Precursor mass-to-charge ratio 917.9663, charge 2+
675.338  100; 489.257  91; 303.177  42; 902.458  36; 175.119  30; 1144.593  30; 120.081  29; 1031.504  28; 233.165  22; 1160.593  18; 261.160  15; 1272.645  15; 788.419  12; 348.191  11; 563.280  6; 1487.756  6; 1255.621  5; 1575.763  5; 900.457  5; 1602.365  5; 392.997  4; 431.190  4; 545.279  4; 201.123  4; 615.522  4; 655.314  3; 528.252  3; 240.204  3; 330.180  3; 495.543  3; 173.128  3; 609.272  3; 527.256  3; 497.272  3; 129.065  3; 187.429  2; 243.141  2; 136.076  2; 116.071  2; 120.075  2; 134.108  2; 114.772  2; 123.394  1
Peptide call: FLSSQQLENIWWQR, very strong, 99%
Mods: none | Molecular formula: C85H123N23O23 | Calculated mass: 1833.9162 Da | Matched intensity: 88% | Bonds covered: 11 of 13 | Neutral mass: 1833.918 Da
Annotation: imm F (120.081); LS-CO internal (173.128); y1 (175.119); LS internal (201.123); a2 (233.165); b2 (261.160); y2 (303.177); b3-H2O (330.180); b3 (348.191); SSQQ internal (431.190); y3 (489.257); b5 (563.280); y4 (675.338); y5 (788.419); y6 (902.458); y7 (1031.504); y8 (1144.593); b10 (1160.593); y9-NH3 (1255.621); y9 (1272.645)

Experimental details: The sample was sourced from Homo sapiens. Fragmentation technique: HCD.